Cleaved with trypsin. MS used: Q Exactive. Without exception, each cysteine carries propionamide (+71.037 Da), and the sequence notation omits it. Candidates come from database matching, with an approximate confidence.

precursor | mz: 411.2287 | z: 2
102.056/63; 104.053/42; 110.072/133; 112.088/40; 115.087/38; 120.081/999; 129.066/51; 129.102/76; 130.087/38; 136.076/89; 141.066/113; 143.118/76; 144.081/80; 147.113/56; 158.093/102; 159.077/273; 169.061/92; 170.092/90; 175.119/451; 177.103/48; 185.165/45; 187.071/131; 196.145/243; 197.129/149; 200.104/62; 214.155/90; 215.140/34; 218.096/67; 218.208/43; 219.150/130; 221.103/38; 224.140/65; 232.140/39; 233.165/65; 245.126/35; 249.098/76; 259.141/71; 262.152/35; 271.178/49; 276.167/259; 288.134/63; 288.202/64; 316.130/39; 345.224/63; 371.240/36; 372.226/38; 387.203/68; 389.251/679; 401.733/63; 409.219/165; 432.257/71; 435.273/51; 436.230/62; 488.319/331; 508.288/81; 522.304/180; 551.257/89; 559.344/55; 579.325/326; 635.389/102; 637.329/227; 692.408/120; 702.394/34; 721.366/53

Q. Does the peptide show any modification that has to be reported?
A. No, there is none to report.

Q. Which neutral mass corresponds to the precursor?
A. A neutral mass of 820.443 Da follows from (m/z − 1.00728) × 2.

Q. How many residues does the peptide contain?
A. 7 amino acid residues.

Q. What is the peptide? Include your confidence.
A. EGFVLTR [near certain]

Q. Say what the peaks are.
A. 175.119 y1; 276.167 y2; 389.251 y3; 488.319 y4; 635.389 y5; 692.408 y6; 187.071 b2; 158.093 y1-NH3; 259.141 y2-NH3; 371.240 y3-H2O; 372.226 y3-NH3; 169.061 b2-H2O; 316.130 b3-H2O; 102.056 a1; 159.077 a2; 197.129 internal LT-H2O; 215.140 internal LT; 112.088 immonium R-NH3; 120.081 immonium F